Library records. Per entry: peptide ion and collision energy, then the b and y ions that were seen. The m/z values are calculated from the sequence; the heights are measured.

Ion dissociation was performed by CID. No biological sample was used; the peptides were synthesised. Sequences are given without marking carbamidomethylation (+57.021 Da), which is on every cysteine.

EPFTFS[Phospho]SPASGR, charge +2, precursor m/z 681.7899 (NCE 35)
227.103	2	b2
232.140	8	y2
319.172	22	y3
371.150	3	y7 2+
374.171	3	b3
390.210	3	y4
444.684	2	y8 2+
475.219	3	b4
487.262	57	y5
495.208	15	y9 2+
568.742	53	y10 2+
574.294	4	y6
617.269	19	y11 2+
622.287	7	b5
741.293	100	y7
789.286	4	b6
888.361	35	y8
973.370	1	b8
989.409	17	y9
1044.407	1	b9
1136.477	4	y10
1188.461	3	b11
1233.530	3	y11

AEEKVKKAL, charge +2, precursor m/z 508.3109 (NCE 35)
201.087	15	b2
203.139	7	y2
330.130	14	b3
331.234	17	y3
343.198	8	b6 2+
343.750	3	y6 2+
407.245	26	b7 2+
408.271	53	y7 2+
442.764	100	b8 2+
458.225	14	b4
459.329	27	y4
557.293	19	b5
558.397	28	y5
685.388	16	b6
686.492	19	y6
813.483	16	b7
815.535	13	y7
884.520	2	b8

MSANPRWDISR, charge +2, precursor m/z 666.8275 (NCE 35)
219.080	2	b2
262.151	3	y2
290.117	2	b3
329.160	1	b6 2+
375.235	28	y3
404.160	3	b4
416.725	2	y6 2+
422.200	2	b7 2+
465.251	7	y7 2+
479.714	1	b8 2+
490.262	4	y4
501.213	1	b5
522.273	2	y8 2+
536.256	2	b9 2+
557.791	5	y9 2+
579.772	5	b10 2+
601.307	5	y10 2+
657.314	100	b6
676.341	5	y5
843.393	2	b7
929.495	2	y7
958.420	49	b8
1071.504	3	b9
1158.536	5	b10

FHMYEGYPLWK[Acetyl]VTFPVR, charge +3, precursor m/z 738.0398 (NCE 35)
285.135	1	b2
354.644	1	b5 2+
371.240	45	y3
416.175	1	b3
444.769	4	y7 2+
464.687	1	b7 2+
513.213	5	b8 2+
518.309	86	y4
537.808	24	y8 2+
569.755	5	b9 2+
619.356	57	y5
642.877	25	y10 2+
662.795	18	b10 2+
708.281	3	b5
718.425	47	y6
724.408	5	y11 2+
747.847	17	b11 2+
765.302	1	b6
797.382	53	b12 2+
817.440	2	y13 2+
847.905	100	b13 2+
888.530	21	y7
898.972	6	y14 2+
921.440	50	b14 2+
928.366	25	b7
964.492	2	y15 2+
969.966	2	b15 2+
1019.500	17	b16 2+
1033.022	1	y16 2+
1074.609	10	y8
1138.503	11	b9
1284.746	2	y10
1324.582	2	b10
1494.688	1	b11

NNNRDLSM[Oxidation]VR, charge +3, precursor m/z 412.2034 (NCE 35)
175.119	6	y1
211.115	3	y3 2+
229.093	12	b2
254.631	24	y4 2+
274.187	15	y2
307.636	12	b5 2+
311.173	12	y5 2+
364.178	27	b6 2+
368.687	9	y6 2+
421.223	27	y3
446.737	9	y7 2+
481.211	6	b8 2+
499.237	3	b4
503.759	82	y8 2+
508.255	100	y4
530.746	3	b9 2+
560.780	58	y9 2+
614.264	12	b5
621.339	6	y5
727.348	6	b6

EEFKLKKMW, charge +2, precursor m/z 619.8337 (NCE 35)
205.097	19	y1
259.092	7	b2
336.138	25	y2
388.221	11	b6 2+
406.161	4	b3
417.257	7	y6 2+
452.269	4	b7 2+
464.233	26	y3
490.791	100	y7 2+
517.789	63	b8 2+
534.256	7	b4
555.312	17	y8 2+
592.328	40	y4
647.340	12	b5
705.412	32	y5
775.435	12	b6
833.507	16	y6
903.530	19	b7
980.575	12	y7
1034.570	17	b8

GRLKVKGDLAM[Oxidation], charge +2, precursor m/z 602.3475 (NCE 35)
214.130	2	b2
237.090	6	y2
341.740	6	b6 2+
350.174	4	y3
427.764	6	b8 2+
439.244	1	y8 2+
455.309	8	b4
465.201	2	y4
484.306	26	b9 2+
519.825	100	b10 2+
522.223	4	y5
554.377	9	b5
650.318	10	y6
682.472	21	b6
739.494	2	b7
749.386	4	y7
854.521	17	b8
877.481	1	y8
967.605	8	b9
990.565	4	y9
1038.642	16	b10